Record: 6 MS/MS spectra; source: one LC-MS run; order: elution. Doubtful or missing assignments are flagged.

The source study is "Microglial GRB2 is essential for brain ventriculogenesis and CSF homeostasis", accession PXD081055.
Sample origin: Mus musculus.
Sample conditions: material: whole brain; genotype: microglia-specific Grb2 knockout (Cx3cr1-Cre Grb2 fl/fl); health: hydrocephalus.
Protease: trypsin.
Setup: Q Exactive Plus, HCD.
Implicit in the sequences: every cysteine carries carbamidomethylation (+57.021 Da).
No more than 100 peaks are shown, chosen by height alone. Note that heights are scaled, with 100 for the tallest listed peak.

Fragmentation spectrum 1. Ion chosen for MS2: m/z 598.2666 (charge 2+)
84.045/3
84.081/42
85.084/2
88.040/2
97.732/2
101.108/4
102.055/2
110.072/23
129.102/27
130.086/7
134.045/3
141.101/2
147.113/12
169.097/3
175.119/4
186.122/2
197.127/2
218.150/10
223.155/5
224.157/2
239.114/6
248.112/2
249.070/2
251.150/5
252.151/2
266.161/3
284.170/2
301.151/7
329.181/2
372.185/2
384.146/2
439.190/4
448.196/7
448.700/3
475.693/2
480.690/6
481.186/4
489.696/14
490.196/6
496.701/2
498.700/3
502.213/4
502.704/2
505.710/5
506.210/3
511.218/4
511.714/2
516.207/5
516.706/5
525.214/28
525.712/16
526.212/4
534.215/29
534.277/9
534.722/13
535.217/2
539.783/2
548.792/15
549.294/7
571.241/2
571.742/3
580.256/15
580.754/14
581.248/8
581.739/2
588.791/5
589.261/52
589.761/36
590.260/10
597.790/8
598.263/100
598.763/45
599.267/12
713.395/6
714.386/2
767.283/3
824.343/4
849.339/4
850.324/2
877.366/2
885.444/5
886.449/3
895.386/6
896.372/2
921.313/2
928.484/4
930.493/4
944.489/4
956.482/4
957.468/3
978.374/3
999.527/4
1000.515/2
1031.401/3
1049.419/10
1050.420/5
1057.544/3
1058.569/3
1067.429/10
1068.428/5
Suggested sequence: KGDAPAAEAEAK, carrying a calcium ion in place of two protons (+37.947 Da) at an undetermined site, fairly confident
Precursor neutral mass: 1194.519 Da
Marked peaks: imm(E-H2O) = 84.045, imm(K-NH3) = 84.081, imm(K-NH3) iso1 = 85.084, imm(D) = 88.040, a1 = 101.108, imm(E) = 102.055, y1-H2O = 129.102, y1-NH3 = 130.086, y1 = 147.113, b2-NH3 = 169.097, b2 = 186.122, y2 = 218.150, b3 = 301.151, y3-H2O = 329.181, b4 = 372.185, y9-H2O 2+ = 439.190, y9 2+ = 448.196, y9 2+ iso1 = 448.700, b10-H2O 2+ = 480.690, b10 2+ = 489.696, b10 2+ iso1 = 490.196, y10-H2O 2+ = 496.701, y10 2+ = 505.710, y10 2+ iso1 = 506.210, b11-H2O 2+ = 516.207, b11-NH3 2+ = 516.706, b11 2+ = 525.214, b11 2+ iso1 = 525.712, b11 2+ iso2 = 526.212, y11 2+ = 534.215, y11 2+ iso1 = 534.722, precursor-H2O 2+ = 589.261, precursor-H2O 2+ iso1 = 589.761, precursor-H2O 2+ iso2 = 590.260, precursor 2+ = 598.263, precursor 2+ iso1 = 598.763, precursor 2+ iso2 = 599.267, y8 = 824.343, b9 = 849.339, y9-H2O = 877.366, y9 = 895.386, b10 = 978.374, b11-H2O = 1031.401, b11 = 1049.419, b11 iso1 = 1050.420, y11 = 1067.429, y11 iso1 = 1068.428

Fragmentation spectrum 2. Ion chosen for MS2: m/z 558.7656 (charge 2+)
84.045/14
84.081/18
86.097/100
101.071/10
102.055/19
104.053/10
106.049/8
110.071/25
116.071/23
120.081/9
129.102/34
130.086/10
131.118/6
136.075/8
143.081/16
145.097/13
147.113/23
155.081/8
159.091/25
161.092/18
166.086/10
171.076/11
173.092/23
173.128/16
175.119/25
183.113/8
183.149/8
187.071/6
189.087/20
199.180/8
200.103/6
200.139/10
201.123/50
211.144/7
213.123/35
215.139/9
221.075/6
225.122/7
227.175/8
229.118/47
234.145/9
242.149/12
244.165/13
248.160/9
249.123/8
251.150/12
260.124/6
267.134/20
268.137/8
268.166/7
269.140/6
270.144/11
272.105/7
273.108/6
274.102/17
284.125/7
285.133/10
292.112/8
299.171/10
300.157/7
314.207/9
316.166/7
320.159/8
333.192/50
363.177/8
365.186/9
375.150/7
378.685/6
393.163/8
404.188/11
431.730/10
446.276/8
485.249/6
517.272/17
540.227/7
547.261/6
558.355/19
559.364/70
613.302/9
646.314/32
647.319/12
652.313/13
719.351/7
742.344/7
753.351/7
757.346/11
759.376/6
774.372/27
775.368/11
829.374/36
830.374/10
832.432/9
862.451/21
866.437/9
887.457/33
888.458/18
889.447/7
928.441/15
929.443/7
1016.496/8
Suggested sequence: STVSETFMSK, fairly confident
PTMs: none; Molecular formula: C47H77N11O18S; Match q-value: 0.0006; Precursor neutral mass: 1115.517 Da
Marked peaks: imm(E-H2O) = 84.045, imm(K-NH3) = 84.081, imm(E) = 102.055, imm(M) = 104.053, imm(F) = 120.081, y1-H2O = 129.102, y1-NH3 = 130.086, y1 = 147.113, a2 = 161.092, b2-H2O = 171.076, b2 = 189.087, y2 = 234.145, b3-H2O = 270.144, y3 = 365.186, y5 = 613.302, y6 = 742.344, y7 = 829.374, y7 iso1 = 830.374, y8 = 928.441, y8 iso1 = 929.443

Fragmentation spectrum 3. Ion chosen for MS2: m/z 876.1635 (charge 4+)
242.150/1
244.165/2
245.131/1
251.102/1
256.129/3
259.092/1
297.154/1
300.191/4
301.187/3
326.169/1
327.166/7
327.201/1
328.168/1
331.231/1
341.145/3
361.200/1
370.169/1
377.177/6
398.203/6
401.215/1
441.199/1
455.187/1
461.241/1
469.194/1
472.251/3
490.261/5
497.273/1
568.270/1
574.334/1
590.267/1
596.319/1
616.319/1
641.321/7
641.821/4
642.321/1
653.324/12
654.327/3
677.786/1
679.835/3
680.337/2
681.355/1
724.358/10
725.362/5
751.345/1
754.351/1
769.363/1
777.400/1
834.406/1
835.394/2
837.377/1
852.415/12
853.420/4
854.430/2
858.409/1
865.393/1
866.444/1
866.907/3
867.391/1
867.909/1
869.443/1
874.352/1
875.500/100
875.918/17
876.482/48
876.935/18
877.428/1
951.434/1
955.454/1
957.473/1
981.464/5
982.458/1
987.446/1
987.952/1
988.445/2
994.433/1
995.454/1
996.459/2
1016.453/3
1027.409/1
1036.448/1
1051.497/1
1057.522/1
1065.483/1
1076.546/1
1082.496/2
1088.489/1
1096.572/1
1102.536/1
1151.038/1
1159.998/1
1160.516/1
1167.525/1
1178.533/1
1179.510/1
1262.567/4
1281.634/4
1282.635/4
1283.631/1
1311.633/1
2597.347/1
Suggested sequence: SVISNPNENLINSNPVHNSDSANTEQAYLSDR with an M+2 precursor, tentative; or SVISNPNENLIN(deam)SNPVHNSDSANTEQAYLSDR with an M+1 precursor, doubtful; or SVISNPNENLINSN(deam)PVHNSDSANTEQAYLSDR with an M+1 precursor, doubtful; or SVISNPNENLINSNPVHN(deam)SDSANTEQAYLSDR with an M+1 precursor, doubtful
Deamidation and a 13C precursor both add about 1 Da.
Precursor neutral mass: 3500.625 Da (M+2 peak)
Marked peaks under the best match: b3 = 300.191, y5 2+ = 327.166, internal PNE = 341.145, y3 = 377.177, internal SNPV = 398.203, internal NPNE = 455.187, y4-H2O = 472.251, y4 = 490.261, internal PNENL = 568.270, y10-NH3 2+ = 590.267, y5 = 653.324, y5 iso1 = 654.327, internal PNENLI = 681.355, y6 = 724.358, y6 iso1 = 725.362, y7-H2O = 834.406, y7-NH3 = 835.394, y7 = 852.415, y7 iso1 = 853.420, y7 iso2 = 854.430, b9 = 955.454, y8 = 981.464, b10-NH3 = 1051.497, y9-NH3 = 1065.483, y9 = 1082.496, y21 2+ = 1159.998, y10-H2O = 1178.533, y10-NH3 = 1179.510

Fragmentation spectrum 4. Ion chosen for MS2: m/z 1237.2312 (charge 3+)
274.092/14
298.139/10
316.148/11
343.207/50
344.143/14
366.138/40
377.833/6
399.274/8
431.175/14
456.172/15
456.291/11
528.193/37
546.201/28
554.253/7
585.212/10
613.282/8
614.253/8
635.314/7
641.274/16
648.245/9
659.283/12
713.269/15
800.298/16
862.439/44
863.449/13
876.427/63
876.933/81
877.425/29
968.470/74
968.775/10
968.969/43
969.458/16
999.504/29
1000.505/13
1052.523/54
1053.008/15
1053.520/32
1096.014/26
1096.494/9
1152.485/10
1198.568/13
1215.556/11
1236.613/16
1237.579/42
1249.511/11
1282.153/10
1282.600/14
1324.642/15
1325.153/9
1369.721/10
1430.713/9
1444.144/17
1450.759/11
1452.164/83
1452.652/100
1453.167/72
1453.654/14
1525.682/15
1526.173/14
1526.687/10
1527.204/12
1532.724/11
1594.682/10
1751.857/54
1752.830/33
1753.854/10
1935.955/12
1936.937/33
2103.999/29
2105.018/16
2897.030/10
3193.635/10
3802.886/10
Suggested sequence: DSLDDLFPNEDEQSPAPSPGGGDVAAQHGGYEIPAR with an M+1 precursor, fairly confident
PTMs: none; Molecular formula: C158H234N44O60; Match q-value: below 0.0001; Precursor neutral mass: 3708.672 Da (M+1 peak)
Marked peaks: b3-H2O = 298.139, b3 = 316.148, y3 = 343.207, internal LDD = 344.143, b4 = 431.175, internal PNED = 456.172, y4 = 456.291, b5-H2O = 528.193, b5 = 546.201, internal PNEDE = 585.212, y12 2+ = 635.314, b6-H2O = 641.274, b6 = 659.283, internal PNEDEQ = 713.269, y8 = 862.439, y8 iso1 = 863.449, y18 2+ = 876.427, y18 2+ iso1 = 876.933, y20 2+ = 968.470, y20 2+ iso1 = 968.969, y9 = 999.504, y9 iso1 = 1000.505, y22 2+ = 1052.523, y23 2+ = 1096.014, y25-H2O 2+ = 1215.556, b29-NH3 2+ = 1444.144, y29 2+ = 1452.164, y30 2+ = 1525.682, y30 2+ iso1 = 1526.173, y30 2+ iso2 = 1526.687, y18 = 1751.857, y20 = 1935.955, y22 = 2103.999, y22 iso1 = 2105.018

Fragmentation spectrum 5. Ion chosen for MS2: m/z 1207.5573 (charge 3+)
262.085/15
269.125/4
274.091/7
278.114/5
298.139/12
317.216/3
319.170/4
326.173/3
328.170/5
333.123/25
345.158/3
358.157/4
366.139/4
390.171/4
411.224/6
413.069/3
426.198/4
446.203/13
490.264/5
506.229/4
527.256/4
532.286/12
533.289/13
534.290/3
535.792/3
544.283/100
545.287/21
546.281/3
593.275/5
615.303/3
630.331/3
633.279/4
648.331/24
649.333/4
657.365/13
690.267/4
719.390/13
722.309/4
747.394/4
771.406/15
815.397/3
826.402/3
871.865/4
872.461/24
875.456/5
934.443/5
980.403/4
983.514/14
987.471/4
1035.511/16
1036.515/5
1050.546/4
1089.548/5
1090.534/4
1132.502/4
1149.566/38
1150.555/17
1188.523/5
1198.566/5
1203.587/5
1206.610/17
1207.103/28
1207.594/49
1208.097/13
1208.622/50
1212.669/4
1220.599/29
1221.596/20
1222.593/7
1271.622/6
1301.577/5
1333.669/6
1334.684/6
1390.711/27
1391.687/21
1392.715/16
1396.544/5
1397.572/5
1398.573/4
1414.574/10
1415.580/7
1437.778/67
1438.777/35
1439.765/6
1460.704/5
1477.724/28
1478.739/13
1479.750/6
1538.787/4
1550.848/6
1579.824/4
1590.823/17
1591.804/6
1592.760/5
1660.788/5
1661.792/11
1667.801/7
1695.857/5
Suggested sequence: NM(ox)ALFEEEMDTSPMVSSLLSGLANYTNLPQGSR with an M+2 precursor, fairly confident
PTMs: oxidation on M2; Molecular formula: C153H244N40O55S3; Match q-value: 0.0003; Precursor neutral mass: 3619.650 Da (M+2 peak)
Marked peaks: b2 = 262.085, b3-CH4SO = 269.125, internal NY = 278.114, y3 = 319.170, internal PMV = 328.170, b3 = 333.123, b4 = 446.203, y5-NH3 = 527.256, y5 = 544.283, y5 iso1 = 545.287, b5 = 593.275, y6 = 657.365, b6 = 722.309, y7 = 771.406, y8 = 872.461, b8 = 980.403, y9 = 1035.511, y9 iso1 = 1036.515, y10 = 1149.566, y11-NH3 = 1203.587, y11 = 1220.599, y11 iso1 = 1221.596, y11 iso2 = 1222.593, y12 = 1333.669, y12 iso1 = 1334.684, y13 = 1390.711, b12-H2O = 1396.544, b12 = 1414.574, b12 iso1 = 1415.580, y14-NH3 = 1460.704, y14 = 1477.724, y14 iso1 = 1478.739, y14 iso2 = 1479.750, y15 = 1590.823

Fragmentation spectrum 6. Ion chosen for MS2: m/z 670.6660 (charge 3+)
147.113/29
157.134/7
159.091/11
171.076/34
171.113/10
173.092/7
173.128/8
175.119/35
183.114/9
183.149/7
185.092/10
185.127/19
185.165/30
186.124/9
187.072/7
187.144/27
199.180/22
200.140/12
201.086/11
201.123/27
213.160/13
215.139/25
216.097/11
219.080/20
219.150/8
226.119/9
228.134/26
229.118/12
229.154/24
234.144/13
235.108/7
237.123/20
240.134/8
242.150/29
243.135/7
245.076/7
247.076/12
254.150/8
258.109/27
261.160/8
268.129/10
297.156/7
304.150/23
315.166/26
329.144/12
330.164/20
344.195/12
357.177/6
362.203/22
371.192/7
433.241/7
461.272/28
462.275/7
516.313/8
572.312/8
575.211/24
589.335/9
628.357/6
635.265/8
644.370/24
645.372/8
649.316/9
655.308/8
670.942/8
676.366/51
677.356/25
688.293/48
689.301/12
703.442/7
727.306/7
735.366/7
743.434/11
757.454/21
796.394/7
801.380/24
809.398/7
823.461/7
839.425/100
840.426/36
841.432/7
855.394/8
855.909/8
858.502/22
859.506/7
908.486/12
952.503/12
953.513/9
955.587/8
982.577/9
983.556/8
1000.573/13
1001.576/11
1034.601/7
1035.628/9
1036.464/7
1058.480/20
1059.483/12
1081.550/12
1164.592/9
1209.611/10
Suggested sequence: N(deam)MAEQIIQEIYSQVQSK, confident
PTMs: deamidation on N1; Molecular formula: C86H140N22O31S; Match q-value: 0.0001; Precursor neutral mass: 2008.976 Da
Marked peaks: y1 = 147.113, y3-NH3 2+ = 173.092, a2 = 219.080, y2 = 234.144, b2 = 247.076, internal SQV-H2O = 297.156, internal SQV = 315.166, internal AEQ = 329.144, y3-H2O = 344.195, y3 = 362.203, internal EQI = 371.192, y4 = 461.272, y4 iso1 = 462.275, b5 = 575.211, y5 = 589.335, y6 = 676.366, b6 = 688.293, b6 iso1 = 689.301, b7 = 801.380, y7 = 839.425, y7 iso1 = 840.426, y7 iso2 = 841.432, y8 = 952.503, y8 iso1 = 953.513, b9 = 1058.480, b9 iso1 = 1059.483, y9 = 1081.550, y10 = 1209.611